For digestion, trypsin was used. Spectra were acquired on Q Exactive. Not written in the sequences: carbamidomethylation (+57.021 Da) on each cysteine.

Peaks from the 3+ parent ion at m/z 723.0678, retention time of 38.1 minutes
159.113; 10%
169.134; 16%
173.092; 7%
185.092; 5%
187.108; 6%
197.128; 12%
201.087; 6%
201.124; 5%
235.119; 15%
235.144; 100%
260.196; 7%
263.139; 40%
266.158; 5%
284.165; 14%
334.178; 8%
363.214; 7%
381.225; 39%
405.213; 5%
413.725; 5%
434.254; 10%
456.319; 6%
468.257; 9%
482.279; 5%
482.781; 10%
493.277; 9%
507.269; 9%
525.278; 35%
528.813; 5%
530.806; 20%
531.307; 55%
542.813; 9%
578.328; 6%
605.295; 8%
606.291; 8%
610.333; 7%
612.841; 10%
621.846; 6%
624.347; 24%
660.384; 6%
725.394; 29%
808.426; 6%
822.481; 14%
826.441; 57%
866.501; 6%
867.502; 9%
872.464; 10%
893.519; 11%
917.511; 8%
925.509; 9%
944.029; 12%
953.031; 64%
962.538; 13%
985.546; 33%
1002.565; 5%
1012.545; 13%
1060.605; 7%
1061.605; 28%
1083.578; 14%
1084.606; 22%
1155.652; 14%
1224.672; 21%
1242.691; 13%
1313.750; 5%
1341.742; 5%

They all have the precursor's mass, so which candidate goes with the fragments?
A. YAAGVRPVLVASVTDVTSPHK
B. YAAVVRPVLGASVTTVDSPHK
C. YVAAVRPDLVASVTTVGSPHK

Option C.

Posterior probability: 99%
Assignments:
y3	381.225
y4	468.257
y5	525.278
y6	624.347
y7	725.394
y8	826.441
y8++	413.725
y9	925.509
y10	1012.545
y11	1083.578
y18++	917.511
y19++	953.031
y20++	1002.565
b2	263.139
b3	334.178
b4	405.213
b6	660.384
b8	872.464
b9	985.546
b9++	493.277
b10	1084.606
b10++	542.813
b11	1155.652
b11++	578.328
b12	1242.691
b12++	621.846
b13	1341.742
y3-H2O	363.214
y5-H2O	507.269
y8-H2O	808.426
y19-H2O++	944.029
b12-H2O	1224.672
b12-H2O++	612.841
a2	235.144
a13	1313.750
internal SV-CO	159.113
internal SP	185.092
internal SV	187.108
internal VT	201.124
internal PH	235.119